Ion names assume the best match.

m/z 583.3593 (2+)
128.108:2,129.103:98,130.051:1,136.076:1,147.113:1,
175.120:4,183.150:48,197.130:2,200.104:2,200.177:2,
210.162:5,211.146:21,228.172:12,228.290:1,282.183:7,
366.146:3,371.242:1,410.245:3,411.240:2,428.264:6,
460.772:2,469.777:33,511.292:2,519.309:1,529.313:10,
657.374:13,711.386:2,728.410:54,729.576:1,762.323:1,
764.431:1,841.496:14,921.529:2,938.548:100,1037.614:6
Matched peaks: 175.120 [y1 +R]; 371.242 [y3 +PV]; 428.264 [y4 +G]; 529.313 [y5 +T]; 657.374 [y6 +Q]; 728.410 [y7 +A]; 841.496 [y8 +I]; 938.548 [y9 +P]; 469.777 [y9^2+]; 1037.614 [y10 +V]; 519.309 [y10^2+]; 228.172 [b2 +KV]; 411.240 [y4-17]; 711.386 [y7-17]; 921.529 [y9-17]; 460.772 [y9-18^2+]; 210.162 [b2-18]; 211.146 [b2-17]; 200.177 [a2]; 197.130 [internal-VP]; 200.104 [internal-AQ]; 282.183 [internal-PIA]; 410.245 [internal-PIAQ]; 511.292 [internal-PIAQT]
Likeliest peptide: KVPIAQTGPVR
Match probability: 99%
Modified residues: none; Molecular formula: C52H92N16O14; Calculated monoisotopic mass: 1164.6979 Da; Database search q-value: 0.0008; Observed mass: 1164.704 Da; Residues whose order the peaks leave open: P9-V10

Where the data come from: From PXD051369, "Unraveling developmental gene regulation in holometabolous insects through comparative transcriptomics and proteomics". The origin of the sample is Bombyx mori. Recorded for this sample: material: whole animal; time: egg, freshly laid (white); stage: egg. Cleaved with trypsin. How were the spectra acquired? On Orbitrap Exploris 480, using HCD.